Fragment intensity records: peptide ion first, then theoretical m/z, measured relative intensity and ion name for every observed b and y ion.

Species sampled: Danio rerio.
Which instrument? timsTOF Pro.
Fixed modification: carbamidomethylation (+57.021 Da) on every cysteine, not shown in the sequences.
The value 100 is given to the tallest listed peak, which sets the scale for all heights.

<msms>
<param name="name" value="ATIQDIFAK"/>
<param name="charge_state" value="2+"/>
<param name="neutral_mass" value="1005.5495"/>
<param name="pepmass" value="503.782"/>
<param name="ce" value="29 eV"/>
<peak_mz>365.218 218.150 721.388 414.235 478.302 834.472 593.329 860.451 935.520 642.346 529.262 789.414</peak_mz>
<rel_int>100 58 58 47 46 46 39 30 28 27 10 10</rel_int>
<label>"y3" "y2" "y6" "b4" "y4" "y7" "y5" "b8" "y8" "b6" "b5" "b7"</label>
</msms>

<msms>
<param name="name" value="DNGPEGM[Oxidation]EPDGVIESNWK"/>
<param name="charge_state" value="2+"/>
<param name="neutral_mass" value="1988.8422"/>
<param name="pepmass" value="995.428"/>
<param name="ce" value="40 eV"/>
<peak_mz>534.267 846.293 513.194 663.310 333.192 384.151 570.215 776.394 447.235 717.251 1144.563 932.484</peak_mz>
<rel_int>100 53 48 40 32 31 29 22 20 20 20 12</rel_int>
<label>"y4" "b8" "b5" "y5" "y2" "b4" "b6" "y6" "y3" "b7" "y10" "y8"</label>
</msms>

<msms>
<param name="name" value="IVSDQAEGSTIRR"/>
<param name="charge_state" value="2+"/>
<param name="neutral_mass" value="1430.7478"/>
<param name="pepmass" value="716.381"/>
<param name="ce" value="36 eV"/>
<peak_mz>689.405 543.277 213.160 614.314 632.384 300.192 415.219 889.485 1017.544 743.357 1219.603 818.448 1257.643</peak_mz>
<rel_int>100 50 41 41 35 31 28 26 20 18 10 9 9</rel_int>
<label>"y6" "b5" "b2" "b6" "y5" "b3" "b4" "y8" "y9" "b7" "y11" "y7" "b12"</label>
</msms>

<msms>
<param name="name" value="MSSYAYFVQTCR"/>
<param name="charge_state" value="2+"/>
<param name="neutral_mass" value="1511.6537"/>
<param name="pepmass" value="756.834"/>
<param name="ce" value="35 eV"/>
<peak_mz>663.324 564.256 540.212 810.393 306.112 335.150 1207.557 436.197 973.456 219.080 850.344 1044.493 703.276 469.175 1294.589 1381.620</peak_mz>
<rel_int>100 64 58 46 32 28 28 28 26 23 23 21 16 12 12 5</rel_int>
<label>"y5" "y4" "b5" "y6" "b3" "y2" "y9" "y3" "y7" "b2" "b7" "y8" "b6" "b4" "y10" "y11"</label>
</msms>

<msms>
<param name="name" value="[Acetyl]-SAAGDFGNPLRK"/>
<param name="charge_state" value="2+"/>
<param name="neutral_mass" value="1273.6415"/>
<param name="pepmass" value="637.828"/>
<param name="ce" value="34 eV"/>
<peak_mz>684.415 513.351 1003.532 444.173 627.394 831.484 303.214 329.146 1145.606 648.262 946.510 1074.569 272.124 972.442 591.241 201.087 416.298 1128.543</peak_mz>
<rel_int>100 85 75 68 63 60 38 28 28 28 27 24 23 20 18 14 14 6</rel_int>
<label>"y6" "y4" "y9" "b5" "y5" "y7" "y2" "b4" "y11" "b7" "y8" "y10" "b3" "b10" "b6" "b2" "y3" "b11"</label>
</msms>

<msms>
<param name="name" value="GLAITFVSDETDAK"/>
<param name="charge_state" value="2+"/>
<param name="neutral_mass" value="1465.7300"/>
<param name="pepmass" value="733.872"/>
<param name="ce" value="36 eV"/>
<peak_mz>1011.463 864.395 1112.511 765.326 434.225 1134.568 242.150 456.282 1033.520 355.234 563.267 1225.595 333.177 702.419 678.294 603.350</peak_mz>
<rel_int>100 98 58 37 35 34 33 33 33 28 28 26 23 20 18 7</rel_int>
<label>"y9" "y8" "y10" "y7" "y4" "b11" "b3" "b5" "b10" "b4" "y5" "y11" "y3" "b7" "y6" "b6"</label>
</msms>

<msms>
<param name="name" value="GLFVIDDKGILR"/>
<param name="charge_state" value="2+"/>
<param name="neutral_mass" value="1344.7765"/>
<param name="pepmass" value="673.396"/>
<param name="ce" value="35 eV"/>
<peak_mz>318.181 586.404 458.309 816.457 701.430 929.541 401.287 1028.610 530.334 888.483 1058.588 417.250 1175.678</peak_mz>
<rel_int>100 68 60 56 55 52 44 42 34 24 23 13 11</rel_int>
<label>"b3" "y5" "y4" "y7" "y6" "y8" "y3" "y9" "b5" "b8" "b10" "b4" "y10"</label>
</msms>

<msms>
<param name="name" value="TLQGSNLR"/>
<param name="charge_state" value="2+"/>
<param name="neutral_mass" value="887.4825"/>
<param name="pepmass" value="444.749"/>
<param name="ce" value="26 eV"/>
<peak_mz>674.358 546.299 489.278 343.198 402.246 787.442 400.219 288.203</peak_mz>
<rel_int>100 52 18 13 11 6 3 2</rel_int>
<label>"y6" "y5" "y4" "b3" "y3" "y7" "b4" "y2"</label>
</msms>

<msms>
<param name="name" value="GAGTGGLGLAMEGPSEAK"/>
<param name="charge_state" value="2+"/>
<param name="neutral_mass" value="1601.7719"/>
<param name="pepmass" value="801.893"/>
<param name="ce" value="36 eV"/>
<peak_mz>588.299 717.341 848.382 401.178 571.283 531.277 514.262 919.419 344.156 1089.525 434.225 347.193 755.405 1072.509 287.135 684.367 1385.637 886.445 1032.503 1015.488 1202.609 1316.651 1259.630</peak_mz>
<rel_int>100 83 64 62 55 50 49 49 39 39 37 31 29 29 28 26 17 16 14 9 9 8 6</rel_int>
<label>"y6" "y7" "y8" "b6" "b8" "y5" "b7" "y9" "b5" "y11" "y4" "y3" "b10" "b13" "b4" "b9" "b16" "b11" "y10" "b12" "y12" "y14" "y13"</label>
</msms>

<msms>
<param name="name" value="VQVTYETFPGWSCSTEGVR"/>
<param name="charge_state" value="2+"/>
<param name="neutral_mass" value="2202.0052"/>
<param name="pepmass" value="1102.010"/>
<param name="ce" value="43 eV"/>
<peak_mz>1235.547 968.472 720.356 1081.473 591.314 331.209 895.394 1122.547 561.299 228.134 821.404 1382.616 808.362 327.203 648.331 1065.525 1483.663 460.251 1308.626 428.250 1138.495 1612.706</peak_mz>
<rel_int>100 72 62 56 54 49 49 43 38 37 31 29 26 25 24 22 22 15 13 12 10 10</rel_int>
<label>"y11" "b8" "b6" "y9" "b5" "y3" "y8" "b10" "y5" "b2" "b7" "y12" "y7" "b3" "y6" "b9" "y13" "y4" "b11" "b4" "y10" "y14"</label>
</msms>

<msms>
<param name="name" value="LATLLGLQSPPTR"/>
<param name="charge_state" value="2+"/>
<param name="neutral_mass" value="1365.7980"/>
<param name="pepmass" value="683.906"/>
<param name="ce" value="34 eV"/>
<peak_mz>512.344 470.272 276.167 557.304 682.450 897.540 399.260 286.176 855.468 569.366 810.508 968.552 685.363 373.219 798.447</peak_mz>
<rel_int>100 85 65 62 52 50 48 45 45 39 37 36 24 10 10</rel_int>
<label>"b5" "y4" "y2" "y5" "b7" "b9" "b4" "b3" "y8" "b6" "b8" "y9" "y6" "y3" "y7"</label>
</msms>

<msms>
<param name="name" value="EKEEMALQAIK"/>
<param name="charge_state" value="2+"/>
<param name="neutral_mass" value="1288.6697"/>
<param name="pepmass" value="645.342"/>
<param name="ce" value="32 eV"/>
<peak_mz>331.234 774.454 1032.539 643.414 258.145 459.293 959.450 1143.571 572.377 831.392 387.187 1030.487 516.230 718.308 903.497 647.271</peak_mz>
<rel_int>100 84 67 62 60 59 58 56 52 45 44 44 37 32 27 26</rel_int>
<label>"y3" "y7" "y9" "y6" "b2" "y4" "b8" "b10" "y5" "b7" "b3" "b9" "b4" "b6" "y8" "b5"</label>
</msms>